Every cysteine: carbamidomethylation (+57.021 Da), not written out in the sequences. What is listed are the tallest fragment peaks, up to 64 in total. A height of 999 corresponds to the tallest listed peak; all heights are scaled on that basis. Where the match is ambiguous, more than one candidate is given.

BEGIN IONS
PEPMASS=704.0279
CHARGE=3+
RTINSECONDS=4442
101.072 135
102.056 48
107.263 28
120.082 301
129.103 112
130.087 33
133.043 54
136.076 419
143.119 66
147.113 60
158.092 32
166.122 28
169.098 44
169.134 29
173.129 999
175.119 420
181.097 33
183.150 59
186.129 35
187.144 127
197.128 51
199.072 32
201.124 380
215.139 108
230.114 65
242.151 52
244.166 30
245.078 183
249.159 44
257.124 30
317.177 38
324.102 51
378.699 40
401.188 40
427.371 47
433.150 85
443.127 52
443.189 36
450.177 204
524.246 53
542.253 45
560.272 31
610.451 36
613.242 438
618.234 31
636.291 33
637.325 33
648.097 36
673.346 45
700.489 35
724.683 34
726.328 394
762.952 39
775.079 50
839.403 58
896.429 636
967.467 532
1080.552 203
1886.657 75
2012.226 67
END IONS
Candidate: SLGGGSTLTQQIAGLLYCDR
Match confidence: probable, 90%
Next best: SLGGGSTITQQIAGLLYCDR (outside chance, 10%)
I/L variants: identical fragment masses.
Mods: only the fixed ones | Bonds covered: 11 of 19 | Order taken from the database: S1-L2, G3-T7, T9-Q11, C18-D19
Fragment matches, assuming the first: 173.129 = a2 | 896.429 = y7 | 967.467 = y8 | 613.242 = y4 | 175.119 = y1 | 136.076 = imm. Y | 726.328 = y5 | 201.124 = b2 | 450.177 = y3 | 1080.552 = y9 | 101.072 = imm. Q | 187.144 = internal TL-CO | 215.139 = internal TL | 433.150 = y3-NH3 | 230.114 = internal TQ | 839.403 = y6 | 133.043 = imm. C(cam) | 242.151 = internal QI | 324.102 = internal YC | 197.128 = internal TL-H2O | 542.253 = b7-H2O | 673.346 = b8 | 158.092 = y1-NH3 | 560.272 = b7 | 257.124 = internal QQ

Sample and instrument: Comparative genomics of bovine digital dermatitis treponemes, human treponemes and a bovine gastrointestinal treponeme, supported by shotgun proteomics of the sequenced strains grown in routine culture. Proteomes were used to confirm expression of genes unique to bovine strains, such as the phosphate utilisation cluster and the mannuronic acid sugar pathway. Experimental condition: material: cell pellet. The enzyme used for digestion was trypsin. Instrument for these spectra: Q Exactive.